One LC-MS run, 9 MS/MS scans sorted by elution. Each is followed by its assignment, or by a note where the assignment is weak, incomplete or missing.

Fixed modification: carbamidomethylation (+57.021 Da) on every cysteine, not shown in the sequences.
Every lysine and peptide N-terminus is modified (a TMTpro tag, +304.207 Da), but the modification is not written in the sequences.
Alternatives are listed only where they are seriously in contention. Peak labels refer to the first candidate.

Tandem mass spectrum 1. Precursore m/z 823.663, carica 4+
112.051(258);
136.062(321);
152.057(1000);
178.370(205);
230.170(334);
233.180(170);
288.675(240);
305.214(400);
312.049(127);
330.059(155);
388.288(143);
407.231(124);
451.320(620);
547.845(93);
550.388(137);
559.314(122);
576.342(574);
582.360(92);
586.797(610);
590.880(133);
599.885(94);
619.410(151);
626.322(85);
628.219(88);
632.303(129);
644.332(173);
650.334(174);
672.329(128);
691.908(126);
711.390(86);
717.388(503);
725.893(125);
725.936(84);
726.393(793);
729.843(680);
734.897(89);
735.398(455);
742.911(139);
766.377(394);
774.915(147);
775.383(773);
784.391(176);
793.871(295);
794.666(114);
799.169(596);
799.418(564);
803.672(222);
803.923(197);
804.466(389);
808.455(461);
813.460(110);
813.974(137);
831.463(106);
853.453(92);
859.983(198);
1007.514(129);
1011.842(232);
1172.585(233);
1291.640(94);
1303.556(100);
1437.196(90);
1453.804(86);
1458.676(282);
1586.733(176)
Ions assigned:
y_1 +K	451.320
y_2 +V	550.388
y_3 +S[Phospho]	717.388
y_9^2+	853.453
y_11^3+ +DQ	650.334
b_2 +RD	576.342
b_2^2+	288.675
b_5 +PGT	831.463
b_8 +PEN[Deamidated]	1172.585
b_8^2+	586.797
b_10^2+ +GN	672.329
b_11 +D	1458.676
b_11^2+	729.843
b_12 +Q	1586.733
b_12^2+	793.871
y_3-H3PO4	619.410
y_5-H3PO4^2+	590.880
y_7-H3PO4^2+	691.908
y_9-H3PO4^2+	804.466
b_2-NH3	559.314
b_5-H2O	813.460
b_5-H2O^2+	407.231
precursor-H3PO4^4+	799.169
internal PEN[Deamidated]GND	628.219
tag ion	305.214
precursor-H3PO4^4+ iso1	799.418
ID: RDPGTPEN[Deamidated]GNDQPQSDKES[Phospho]VK 90%
Formula: C116[13C]21H223N32[15N]6O52P
Backbone bonds with an ion: 9 of 20
Source protein: Endomucin (Emcn, Q9R0H2)
Species: Mus musculus
Measured neutral mass: 3290.623 Da

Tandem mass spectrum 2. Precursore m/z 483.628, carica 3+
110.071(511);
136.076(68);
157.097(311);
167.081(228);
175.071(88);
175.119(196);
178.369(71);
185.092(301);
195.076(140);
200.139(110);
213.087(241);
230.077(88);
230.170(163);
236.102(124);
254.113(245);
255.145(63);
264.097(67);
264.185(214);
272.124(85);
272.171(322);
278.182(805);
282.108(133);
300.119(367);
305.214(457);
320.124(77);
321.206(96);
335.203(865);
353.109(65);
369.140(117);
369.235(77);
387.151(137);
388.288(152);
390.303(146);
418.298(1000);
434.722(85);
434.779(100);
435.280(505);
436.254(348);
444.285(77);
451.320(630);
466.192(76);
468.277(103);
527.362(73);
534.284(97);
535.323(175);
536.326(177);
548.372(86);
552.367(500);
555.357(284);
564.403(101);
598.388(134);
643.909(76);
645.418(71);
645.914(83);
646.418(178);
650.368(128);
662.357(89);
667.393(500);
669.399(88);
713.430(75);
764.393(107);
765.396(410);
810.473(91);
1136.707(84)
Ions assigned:
y_1 +K	451.320
y_2 +T	552.367
y_3 +N[Deamidated]	667.393
b_1 +L	418.298
b_2 +H	555.357
b_2^2+	278.182
b_3 +N	669.399
b_3^2+	335.203
y_3-NH3	650.368
a_1	390.303
a_2	527.362
Imm-H	110.071
tag ion	305.214
ID: LHNLN[Deamidated]TK 99%
Formula: C52[13C]14H111N13[15N]4O18
Backbone bonds with an ion: 6 of 6
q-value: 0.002
Measured neutral mass: 1447.862 Da

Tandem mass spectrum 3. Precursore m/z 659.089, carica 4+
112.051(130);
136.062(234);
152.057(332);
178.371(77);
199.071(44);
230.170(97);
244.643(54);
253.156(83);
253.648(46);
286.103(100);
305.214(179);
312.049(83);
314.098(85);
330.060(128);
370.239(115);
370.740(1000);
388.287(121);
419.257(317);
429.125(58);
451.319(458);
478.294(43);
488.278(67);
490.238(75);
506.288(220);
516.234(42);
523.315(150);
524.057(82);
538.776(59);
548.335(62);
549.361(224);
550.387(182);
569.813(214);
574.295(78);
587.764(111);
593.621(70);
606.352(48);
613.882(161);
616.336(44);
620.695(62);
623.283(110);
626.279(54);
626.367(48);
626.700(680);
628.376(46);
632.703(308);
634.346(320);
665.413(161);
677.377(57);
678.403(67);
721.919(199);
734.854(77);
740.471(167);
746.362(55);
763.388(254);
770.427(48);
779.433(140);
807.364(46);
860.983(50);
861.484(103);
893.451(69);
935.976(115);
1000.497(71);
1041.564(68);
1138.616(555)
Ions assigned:
y_1 +K	451.319
y_2 +V	550.387
y_3 +D	665.413
y_4^2+ +K	549.361
y_5^2+ +E	613.882
y_6^2+ +E	678.403
y_7^2+ +S	721.919
y_8^2+ +D	779.433
y_11^2+ +DS[Dehydrated]E	935.976
y_12^2+ +E	1000.497
b_1 +N	419.257
b_2 +S	506.288
b_3 +Q	634.346
b_4 +E	763.388
y_8-H2O^2+	770.427
b_2-H2O	488.278
b_3-H2O	616.336
b_4-NH3	746.362
a_2	478.294
a_3	606.352
internal EDS[Dehydrated]	314.098
internal DS[Dehydrated]ED	429.125
internal EKD	677.377
tag ion	305.214
ID: NSQEDS[Dehydrated]EDSEEKDVK 60%; alternatively NSQEDSE[Dehydrated]DSEEKDVK 10%; alternatively NSQED[Dehydrated]SEDSEEKDVK 10%; alternatively NSQEDSED[Dehydrated]SEEKDVK 5%
Source protein: Nuclear ubiquitous casein and cyclin-dependent kinase substrate 1 (Nucks1, Q80XU3)
Species: Mus musculus
Measured neutral mass: 2632.327 Da

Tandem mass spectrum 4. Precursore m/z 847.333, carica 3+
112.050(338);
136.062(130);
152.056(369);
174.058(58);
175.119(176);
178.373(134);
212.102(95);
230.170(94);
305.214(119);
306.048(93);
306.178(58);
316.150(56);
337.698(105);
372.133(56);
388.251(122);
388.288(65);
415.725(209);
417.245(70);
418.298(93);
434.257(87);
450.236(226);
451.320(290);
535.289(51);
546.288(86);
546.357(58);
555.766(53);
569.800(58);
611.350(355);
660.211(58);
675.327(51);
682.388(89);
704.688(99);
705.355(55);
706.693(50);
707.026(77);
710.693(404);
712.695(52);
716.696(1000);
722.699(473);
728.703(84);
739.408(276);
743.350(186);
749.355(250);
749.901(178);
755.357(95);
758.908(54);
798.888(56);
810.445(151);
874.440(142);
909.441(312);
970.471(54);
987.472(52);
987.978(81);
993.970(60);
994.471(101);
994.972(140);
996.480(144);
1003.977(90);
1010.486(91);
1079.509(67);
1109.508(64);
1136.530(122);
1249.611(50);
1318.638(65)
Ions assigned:
y_1 +R	175.119
y_3 +LE	417.245
y_4 +E	546.288
y_5 +E	675.327
y_7 +PH	909.441
y_8 +T	1010.486
y_9-H3PO4	1079.509
y_10-H3PO4	1136.530
y_11-H3PO4	1249.611
b_4-H3PO4^2+	337.698
tag ion	305.214
ID: S[Phospho]GSRS[Phospho]S[Phospho]SLGS[Phospho]TPHEELER 15%; alternatively S[Phospho]GSRS[Phospho]SS[Phospho]LGS[Phospho]TPHEELER 15%; alternatively S[Phospho]GSRSS[Phospho]S[Phospho]LGS[Phospho]TPHEELER 10%; alternatively SGS[Phospho]RSS[Phospho]S[Phospho]LGS[Phospho]TPHEELER 5%
Measured neutral mass: 2538.977 Da

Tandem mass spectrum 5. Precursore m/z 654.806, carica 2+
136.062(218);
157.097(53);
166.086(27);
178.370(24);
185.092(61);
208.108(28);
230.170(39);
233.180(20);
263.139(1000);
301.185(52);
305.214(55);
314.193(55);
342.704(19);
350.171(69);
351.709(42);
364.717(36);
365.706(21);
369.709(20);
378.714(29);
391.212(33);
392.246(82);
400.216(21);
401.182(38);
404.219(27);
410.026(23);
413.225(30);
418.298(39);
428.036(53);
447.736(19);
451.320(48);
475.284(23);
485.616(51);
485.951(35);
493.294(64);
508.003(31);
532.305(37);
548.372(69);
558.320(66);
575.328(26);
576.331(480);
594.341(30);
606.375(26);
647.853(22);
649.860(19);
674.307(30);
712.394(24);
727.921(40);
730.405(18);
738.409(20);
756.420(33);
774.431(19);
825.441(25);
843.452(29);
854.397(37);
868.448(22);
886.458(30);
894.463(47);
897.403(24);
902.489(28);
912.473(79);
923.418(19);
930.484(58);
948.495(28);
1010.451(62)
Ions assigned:
y_1 +F	166.086
y_2 +P	263.139
y_3 +S	350.171
b_1 +S	392.246
b_2 +T	493.294
b_3 +T[Phospho]	674.307
b_2-H2O	475.284
b_3-H3PO4	576.331
b_5-H3PO4	774.431
b_5-H2O	854.397
b_7-H3PO4	948.495
internal SP-CO	157.097
internal SP	185.092
tag ion	305.214
ID: STT[Phospho]PTSSPF 80%; alternatively STTPT[Phospho]SSPF 10%
Source protein: Protein PRRC2C (Prrc2c, Q3TLH4)
Species: Mus musculus
Measured neutral mass: 1307.597 Da

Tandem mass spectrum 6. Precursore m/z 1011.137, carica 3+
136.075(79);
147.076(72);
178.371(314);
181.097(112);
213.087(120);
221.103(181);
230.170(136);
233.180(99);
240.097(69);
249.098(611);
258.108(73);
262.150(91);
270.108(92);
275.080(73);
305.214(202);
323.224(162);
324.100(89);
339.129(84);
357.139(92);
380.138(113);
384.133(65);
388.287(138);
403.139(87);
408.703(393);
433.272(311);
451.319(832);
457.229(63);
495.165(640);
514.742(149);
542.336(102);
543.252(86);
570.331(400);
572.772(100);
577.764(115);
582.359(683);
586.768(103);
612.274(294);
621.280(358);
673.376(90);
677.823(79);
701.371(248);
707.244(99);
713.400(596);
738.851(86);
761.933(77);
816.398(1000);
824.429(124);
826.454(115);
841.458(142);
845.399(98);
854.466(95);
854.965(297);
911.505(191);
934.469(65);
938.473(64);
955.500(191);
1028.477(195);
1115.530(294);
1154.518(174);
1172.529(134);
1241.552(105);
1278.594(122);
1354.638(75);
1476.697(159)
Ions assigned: nothing assigned
ID: no confident match
Measured neutral mass: 3030.389 Da

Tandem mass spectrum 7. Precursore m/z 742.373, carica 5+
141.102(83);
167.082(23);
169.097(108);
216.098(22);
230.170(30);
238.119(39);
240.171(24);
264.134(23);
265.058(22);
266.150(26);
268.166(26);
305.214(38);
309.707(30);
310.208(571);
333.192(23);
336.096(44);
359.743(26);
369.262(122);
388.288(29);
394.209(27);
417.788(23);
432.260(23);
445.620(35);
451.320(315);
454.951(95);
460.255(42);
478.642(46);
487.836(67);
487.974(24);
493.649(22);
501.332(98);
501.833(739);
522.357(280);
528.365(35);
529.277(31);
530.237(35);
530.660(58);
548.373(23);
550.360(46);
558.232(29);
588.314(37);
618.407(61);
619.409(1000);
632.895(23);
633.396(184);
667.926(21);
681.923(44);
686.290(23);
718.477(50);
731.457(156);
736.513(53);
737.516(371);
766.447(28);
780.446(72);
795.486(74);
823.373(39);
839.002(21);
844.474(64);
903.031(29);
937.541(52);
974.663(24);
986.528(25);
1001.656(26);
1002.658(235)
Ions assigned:
y_1 +K	451.320
y_2 +A	522.357
y_3 +P	619.409
y_3^2+	310.208
y_4 +V	718.477
y_4^2+	359.743
b_1 +K	737.516
b_1^2+	369.262
b_2^2+ +P	417.788
b_4 +PA	1002.658
b_4^2+	501.833
b_5^2+ +P	550.360
b_9^2+	780.446
b_10^2+ +Q	844.474
b_7-H3PO4^2+	633.396
b_8-H3PO4^2+	681.923
b_9-H3PO4^2+	731.457
b_10-H3PO4^2+	795.486
b_11-H3PO4^2+	839.002
b_12-H3PO4^2+	903.031
b_13-H3PO4^2+	986.528
a_4	974.663
internal PA-CO	141.102
internal PA	169.097
internal QS	216.098
internal PS[Phospho]	265.058
internal PPA	266.150
internal PAV	268.166
internal S[Phospho]PA	336.096
internal PPAPP	460.255
internal PPS[Phospho]PV	558.232
internal PPS[Phospho]PVQ	686.290
tag ion	305.214
ID: KPPAPPS[Phospho]PVQSQS[Phospho]PSTNWS[Phospho]PAVPAK 75%; alternatively KPPAPPS[Phospho]PVQSQSPS[Phospho]TNWS[Phospho]PAVPAK 5%; alternatively KPPAPPS[Phospho]PVQSQS[Phospho]PS[Phospho]TNWSPAVPAK 5%
Source protein: Serine/arginine repetitive matrix protein 1 (Srrm1, Q52KI8)
Species: Mus musculus
Measured neutral mass: 3706.829 Da

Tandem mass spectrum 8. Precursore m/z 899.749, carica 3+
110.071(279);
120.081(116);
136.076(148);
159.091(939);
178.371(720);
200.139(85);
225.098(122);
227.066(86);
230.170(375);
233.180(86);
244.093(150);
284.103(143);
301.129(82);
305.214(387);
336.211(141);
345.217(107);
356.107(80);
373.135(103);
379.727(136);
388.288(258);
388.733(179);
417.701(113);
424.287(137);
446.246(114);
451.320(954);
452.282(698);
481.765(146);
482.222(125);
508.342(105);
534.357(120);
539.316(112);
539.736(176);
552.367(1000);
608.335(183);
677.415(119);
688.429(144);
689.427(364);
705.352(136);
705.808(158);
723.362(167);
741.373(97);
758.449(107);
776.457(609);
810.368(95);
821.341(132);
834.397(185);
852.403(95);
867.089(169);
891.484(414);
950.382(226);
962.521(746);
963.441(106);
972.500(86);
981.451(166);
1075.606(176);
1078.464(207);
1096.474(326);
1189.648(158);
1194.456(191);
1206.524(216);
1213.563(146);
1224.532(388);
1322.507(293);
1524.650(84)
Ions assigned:
y_1 +K	451.320
y_2 +T	552.367
y_3 +H	689.427
y_3^2+	345.217
y_4 +S	776.457
y_4^2+	388.733
y_5 +D	891.484
y_5^2+	446.246
y_6 +A	962.521
y_6^2+	481.765
y_7 +I	1075.606
y_8 +N	1189.648
b_1 +F	452.282
b_2 +S	539.316
b_4 +S[Phospho]D	821.341
b_5 +E	950.382
b_7 +ED	1194.456
b_8 +Q	1322.507
y_2-H2O	534.357
y_3-H2O^2+	336.211
y_4-H2O	758.449
y_4-H2O^2+	379.727
b_3-H3PO4	608.335
b_4-H3PO4	723.362
b_5-H3PO4	852.403
b_6-H3PO4	981.451
b_7-H3PO4	1096.474
b_8-H3PO4	1224.532
b_10-H3PO4	1524.650
a_1	424.287
precursor-H3PO4^3+	867.089
internal SH	225.098
internal DQ	244.093
internal WN	301.129
internal EDQ	373.135
Imm-H	110.071
Imm-F	120.081
Imm-W	159.091
tag ion	305.214
ID: FSS[Phospho]DEEDQWNIADSHTK 95%
Formula: C101[13C]14H172N25[15N]4O43P
Backbone bonds with an ion: 14 of 16
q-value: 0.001
Source protein: WASH complex subunit 2 (Washc2, Q6PGL7)
Species: Mus musculus
Measured neutral mass: 2696.225 Da

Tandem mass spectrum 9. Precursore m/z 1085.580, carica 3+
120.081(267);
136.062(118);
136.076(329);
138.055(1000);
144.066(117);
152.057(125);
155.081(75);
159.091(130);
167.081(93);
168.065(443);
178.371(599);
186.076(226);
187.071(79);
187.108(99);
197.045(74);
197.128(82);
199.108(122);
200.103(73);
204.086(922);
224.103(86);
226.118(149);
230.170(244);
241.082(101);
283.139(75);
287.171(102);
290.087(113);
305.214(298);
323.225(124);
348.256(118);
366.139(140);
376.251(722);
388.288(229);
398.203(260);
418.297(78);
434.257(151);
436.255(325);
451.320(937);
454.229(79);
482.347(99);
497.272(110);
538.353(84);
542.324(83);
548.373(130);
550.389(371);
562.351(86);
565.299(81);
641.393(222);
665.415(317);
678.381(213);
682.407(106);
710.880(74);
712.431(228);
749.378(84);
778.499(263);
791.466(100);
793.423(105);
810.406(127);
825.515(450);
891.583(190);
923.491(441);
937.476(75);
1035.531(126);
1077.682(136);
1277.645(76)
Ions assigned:
y_1 +K	451.320
y_2 +V	550.389
y_3 +D	665.415
y_4 +L	778.499
y_5 +L	891.583
y_7 +SV	1077.682
b_1 +A	376.251
b_5	810.406
b_6 +L	923.491
b_3-H3PO4	542.324
b_4-H3PO4	641.393
b_5-H3PO4	712.431
b_6-H3PO4	825.515
a_1	348.256
internal PTAQ	398.203
internal PTAQV	497.272
Imm-F	120.081
Imm-Y	136.076
tag ion	305.214
ID: APS[Phospho]VALPTAQVSTDSGYFSVLLDVK isolated at M+1 90%
Formula: C132[13C]14H236N29[15N]4O47P
Backbone bonds with an ion: 9 of 24
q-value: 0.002
Source protein: Heat shock protein beta-6 (Hspb6, Q5EBG6)
Species: Mus musculus
Measured neutral mass: 3253.718 Da (M+1 peak)

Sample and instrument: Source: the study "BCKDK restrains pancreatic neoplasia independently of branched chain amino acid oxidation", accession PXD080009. Sample organism: Mus musculus. Sample conditions: material: pancreas tissue; extract: phosphopeptide enrichment (Fe-NTA). Proteins were digested with trypsin. Spectra were recorded on Orbitrap Fusion Lumos using HCD fragmentation.